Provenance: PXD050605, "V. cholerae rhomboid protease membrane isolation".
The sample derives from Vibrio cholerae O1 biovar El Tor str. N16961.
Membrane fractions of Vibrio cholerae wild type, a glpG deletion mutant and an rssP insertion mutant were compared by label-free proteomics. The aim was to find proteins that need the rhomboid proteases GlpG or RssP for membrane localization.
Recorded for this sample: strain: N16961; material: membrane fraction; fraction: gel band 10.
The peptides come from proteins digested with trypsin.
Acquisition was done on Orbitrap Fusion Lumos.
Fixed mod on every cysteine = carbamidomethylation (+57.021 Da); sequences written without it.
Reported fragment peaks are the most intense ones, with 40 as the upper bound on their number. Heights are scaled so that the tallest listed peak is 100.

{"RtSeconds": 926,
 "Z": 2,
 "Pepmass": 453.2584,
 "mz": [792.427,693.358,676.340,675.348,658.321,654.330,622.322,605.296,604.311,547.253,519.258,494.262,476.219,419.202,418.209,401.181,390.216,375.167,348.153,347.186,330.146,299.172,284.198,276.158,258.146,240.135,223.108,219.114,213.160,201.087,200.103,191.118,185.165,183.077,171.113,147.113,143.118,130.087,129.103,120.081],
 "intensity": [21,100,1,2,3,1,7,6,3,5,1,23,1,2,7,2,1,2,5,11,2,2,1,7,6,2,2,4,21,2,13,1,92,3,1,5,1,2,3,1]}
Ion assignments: {"147.113": "y_1 +K", "276.158": "y_2 +E", "494.262": "y_4 +FA", "622.322": "y_5 +Q", "693.358": "y_6 +A", "792.427": "y_7 +V", "213.160": "b_2 +LV", "284.198": "b_3 +A", "129.103": "y_1-H2O", "130.087": "y_1-NH3", "258.146": "y_2-H2O", "604.311": "y_5-H2O", "605.296": "y_5-NH3", "675.348": "y_6-H2O", "185.165": "a_2", "143.118": "internal VA-CO", "171.113": "internal VA", "183.077": "internal AE-H2O", "191.118": "internal FA-CO", "200.103": "internal AQ", "201.087": "internal AE", "219.114": "internal FA", "299.172": "internal VAQ", "418.209": "internal AQFA", "120.081": "imm F"}
Candidate sequences:
1) LVAQFAEK (very strong)
Molecular formula: C42H68N10O12 | Calculated mass: 904.5018 Da | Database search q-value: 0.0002 | Protein's organism: Vibrio cholerae | Stretches of unproven order: F5-A6